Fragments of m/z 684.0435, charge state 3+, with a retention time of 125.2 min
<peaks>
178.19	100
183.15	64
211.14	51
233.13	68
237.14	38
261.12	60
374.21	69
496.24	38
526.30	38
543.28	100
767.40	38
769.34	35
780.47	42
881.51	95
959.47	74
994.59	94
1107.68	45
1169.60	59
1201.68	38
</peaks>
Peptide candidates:
1) HVLLLGFTPLSESIPDSPK, probability 90%
Theoretical neutral mass: 2049.1146 Da
Share of listed intensity explained: 36%
Backbone bonds with an ion: 5 of 18
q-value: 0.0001
Observed mass: 2049.109 Da
Assignments: 237.14 b2 | 543.28 y5 | 780.47 b7 | 881.51 b8 | 959.47 y9 | 1169.60 y11

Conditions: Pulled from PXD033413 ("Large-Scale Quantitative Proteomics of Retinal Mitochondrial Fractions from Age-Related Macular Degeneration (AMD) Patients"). The sample under study is from Homo sapiens. Sample conditions: material: retinal pigment epithelium, organelle-enriched fraction; clinical group: no AMD (Minnesota Grading System stage 1). Proteins were cut into peptides with trypsin. MS/MS acquired on Orbitrap Fusion Lumos.